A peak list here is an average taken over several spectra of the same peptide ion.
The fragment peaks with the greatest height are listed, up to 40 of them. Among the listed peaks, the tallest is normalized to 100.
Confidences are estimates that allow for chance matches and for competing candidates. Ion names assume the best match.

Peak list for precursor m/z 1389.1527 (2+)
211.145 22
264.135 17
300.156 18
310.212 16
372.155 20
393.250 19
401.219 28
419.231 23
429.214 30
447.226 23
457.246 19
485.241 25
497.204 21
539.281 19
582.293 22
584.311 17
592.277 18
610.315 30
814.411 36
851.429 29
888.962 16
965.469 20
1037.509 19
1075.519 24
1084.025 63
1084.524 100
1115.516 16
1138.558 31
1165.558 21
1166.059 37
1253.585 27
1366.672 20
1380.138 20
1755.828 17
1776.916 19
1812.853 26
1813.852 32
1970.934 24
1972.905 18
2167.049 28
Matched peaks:
y3 +FVK: 393.25
y15: 1813.85
y19²⁺: 1084.52
y20²⁺ +Y: 1166.06
b3 +EIG: 300.16
b4 +F: 447.23
y19-H2O²⁺: 1075.52
b4-H2O: 429.21
b5-H2O: 592.28
a4: 419.23
parent-H2O²⁺: 1380.14
Peptide: EIGFYPVGTGPYELDTWN[Deamidated]QTDFVK (tentative, 60%) / anything else (tentative, 40%)

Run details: The sample under study is from Escherichia coli. The peptide ions were fragmented by HCD.